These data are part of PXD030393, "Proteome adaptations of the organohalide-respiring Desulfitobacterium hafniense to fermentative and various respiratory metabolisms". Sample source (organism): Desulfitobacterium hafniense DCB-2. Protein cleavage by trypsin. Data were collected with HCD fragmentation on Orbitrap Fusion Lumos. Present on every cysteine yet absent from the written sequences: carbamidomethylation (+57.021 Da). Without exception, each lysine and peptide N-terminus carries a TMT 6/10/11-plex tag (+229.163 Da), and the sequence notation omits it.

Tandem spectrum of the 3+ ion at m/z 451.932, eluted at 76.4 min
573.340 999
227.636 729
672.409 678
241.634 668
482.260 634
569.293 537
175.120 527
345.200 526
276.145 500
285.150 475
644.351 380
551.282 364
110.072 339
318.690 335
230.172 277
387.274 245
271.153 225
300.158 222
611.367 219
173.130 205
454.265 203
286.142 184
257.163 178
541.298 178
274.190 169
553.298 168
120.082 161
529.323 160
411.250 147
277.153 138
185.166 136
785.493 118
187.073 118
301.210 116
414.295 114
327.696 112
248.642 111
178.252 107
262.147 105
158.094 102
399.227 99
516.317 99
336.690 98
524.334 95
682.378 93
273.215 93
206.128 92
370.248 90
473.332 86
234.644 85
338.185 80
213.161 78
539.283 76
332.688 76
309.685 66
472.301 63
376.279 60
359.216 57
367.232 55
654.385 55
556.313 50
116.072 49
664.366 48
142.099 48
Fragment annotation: 110.072 imm H; 158.094 y1-NH3; 175.120 y1; 185.166 int LV-CO; 187.073 int GE; 213.161 int LV; 230.172 whole tag; 241.634 b2++; 257.163 y2-NH3; 274.190 y2; 276.145 b3-H2O++; 285.150 b3++; 286.142 int VGE; 300.158 int GEL; 332.688 b4-H2O++; 338.185 int HSL; 345.200 b1; 370.248 y3-NH3; 387.274 y3; 399.227 int LVGE; 454.265 a2; 482.260 b2; 516.317 y4; 541.298 a3; 551.282 b3-H2O; 556.313 y5-NH3; 569.293 b3; 573.340 y5; 654.385 a4; 664.366 b4-H2O; 672.409 y6; 682.378 b4; 785.493 y7
What it could be:
* DHSLVGELVR (99%)
Mods: only the fixed ones
Theoretical neutral mass: 1352.7615 Da
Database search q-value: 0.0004
Protein: Protein serine/threonine phosphatase (Dhaf_3847, B8FS75)
Residues: 133-142
Species: Desulfitobacterium hafniense
Observed mass: 1352.774 Da